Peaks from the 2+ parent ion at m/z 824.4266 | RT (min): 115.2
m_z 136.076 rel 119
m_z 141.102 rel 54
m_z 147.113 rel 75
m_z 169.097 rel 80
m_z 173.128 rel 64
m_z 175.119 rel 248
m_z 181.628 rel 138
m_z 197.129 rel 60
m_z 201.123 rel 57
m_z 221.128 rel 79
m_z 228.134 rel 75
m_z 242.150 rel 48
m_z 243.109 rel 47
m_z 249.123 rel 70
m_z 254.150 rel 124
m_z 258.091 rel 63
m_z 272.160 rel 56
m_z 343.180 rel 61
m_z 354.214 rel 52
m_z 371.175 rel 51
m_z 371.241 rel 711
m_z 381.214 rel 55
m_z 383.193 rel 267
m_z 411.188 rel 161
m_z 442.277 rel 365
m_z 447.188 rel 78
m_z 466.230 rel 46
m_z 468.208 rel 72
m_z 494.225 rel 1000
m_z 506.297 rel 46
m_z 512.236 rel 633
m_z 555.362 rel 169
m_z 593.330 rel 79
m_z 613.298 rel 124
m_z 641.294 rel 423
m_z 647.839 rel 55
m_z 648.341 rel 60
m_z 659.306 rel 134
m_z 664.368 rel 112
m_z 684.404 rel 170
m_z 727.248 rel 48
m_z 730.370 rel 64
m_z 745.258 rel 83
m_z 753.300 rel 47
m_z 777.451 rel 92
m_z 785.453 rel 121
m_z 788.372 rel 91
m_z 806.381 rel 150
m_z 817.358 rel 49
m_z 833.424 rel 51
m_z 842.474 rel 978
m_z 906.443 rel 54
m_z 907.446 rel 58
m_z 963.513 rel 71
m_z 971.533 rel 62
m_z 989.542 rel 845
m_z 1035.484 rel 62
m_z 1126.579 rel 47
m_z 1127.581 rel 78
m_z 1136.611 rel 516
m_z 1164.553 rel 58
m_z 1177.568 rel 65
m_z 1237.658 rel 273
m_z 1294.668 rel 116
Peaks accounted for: 175.119 y1, 371.241 y3, 442.277 y4, 555.362 y5, 684.404 y6, 785.453 y7, 842.474 y8, 989.542 y9, 1136.611 y10, 1237.658 y11, 411.188 b4, 512.236 b5, 659.306 b6, 354.214 y3-17, 971.533 y9-18, 494.225 b5-18, 641.294 b6-18, 383.193 a4, 141.102 int(AP-28), 169.097 int(AP), 197.129 int(PV), 221.128 int(TF-28), 249.123 int(TF), 254.150 int(GLT-18), 272.160 int(GLT)
Assignment: (pyro)-QEGLTFFGTELAPVR, near certain
Elemental formula: C76H114N18O23
Error: +5.0 ppm
Intensity explained: 73%
Bonds covered: 10 of 14
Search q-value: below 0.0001
Order not fixed by the main ion series: Q1-L4, P13-V14

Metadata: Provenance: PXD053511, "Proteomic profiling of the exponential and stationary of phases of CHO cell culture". Species sampled: Cricetulus griseus. Recorded for this sample: strain: CHO-K1GS (non-antibody producing); material: cell pellet; medium: CD FortiCHO with 4 mM L-glutamine; treatment: cycloheximide before harvest; dose: 100 µg/ml for 5 min; time: 96 h (exponential phase). Digest: trypsin. Instrument: Orbitrap Eclipse (fragmentation by HCD).